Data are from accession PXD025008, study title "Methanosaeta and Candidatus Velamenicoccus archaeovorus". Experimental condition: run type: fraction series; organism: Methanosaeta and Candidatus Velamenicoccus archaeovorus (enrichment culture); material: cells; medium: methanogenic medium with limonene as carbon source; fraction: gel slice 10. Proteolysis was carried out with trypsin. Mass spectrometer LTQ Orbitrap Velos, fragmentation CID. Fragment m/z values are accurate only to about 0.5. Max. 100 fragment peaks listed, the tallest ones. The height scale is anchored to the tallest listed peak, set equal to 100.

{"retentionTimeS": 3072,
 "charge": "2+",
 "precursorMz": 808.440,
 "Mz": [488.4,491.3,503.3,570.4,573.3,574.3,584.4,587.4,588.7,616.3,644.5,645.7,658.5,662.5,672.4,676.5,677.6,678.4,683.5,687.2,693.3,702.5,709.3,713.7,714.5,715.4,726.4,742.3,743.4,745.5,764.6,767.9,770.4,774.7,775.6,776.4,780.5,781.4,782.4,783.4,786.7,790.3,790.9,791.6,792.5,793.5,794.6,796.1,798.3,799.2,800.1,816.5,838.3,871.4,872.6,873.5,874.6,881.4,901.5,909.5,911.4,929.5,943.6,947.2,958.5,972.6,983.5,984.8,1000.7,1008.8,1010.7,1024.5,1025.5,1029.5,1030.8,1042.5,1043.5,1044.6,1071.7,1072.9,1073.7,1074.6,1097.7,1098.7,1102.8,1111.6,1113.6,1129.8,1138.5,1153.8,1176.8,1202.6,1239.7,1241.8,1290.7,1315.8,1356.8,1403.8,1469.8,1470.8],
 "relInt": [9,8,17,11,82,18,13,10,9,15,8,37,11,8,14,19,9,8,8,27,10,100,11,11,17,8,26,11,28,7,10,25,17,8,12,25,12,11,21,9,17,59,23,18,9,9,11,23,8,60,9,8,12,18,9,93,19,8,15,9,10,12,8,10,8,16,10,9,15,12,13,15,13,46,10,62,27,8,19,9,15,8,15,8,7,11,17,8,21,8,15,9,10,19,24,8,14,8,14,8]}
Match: IVINM[Oxidation]GVGEAIQDIK
Assignment confidence: confident
Other candidates: none in contention
PTMs: oxidation on M5
Chemical formula: C70H122N18O23S
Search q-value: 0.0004
Observed mass: 1614.865 Da
Matched peaks: y4 503.3 | b5 587.4 | y5 616.3 | b6 644.5 | y12++ 645.7 | y13++ 702.5 | b7-NH3 726.4 | b7 743.4 | prec-H2O++ 799.2 | y7 816.5 | y8 873.5 | y8 isotope 874.6 | b9 929.5 | y9 972.6 | b10-NH3 983.5 | y10 1029.5 | b11 1113.6 | y11 1176.8 | b12 1241.8 | y12 1290.7 | y13 1403.8 | b14 1469.8 | b14 isotope 1470.8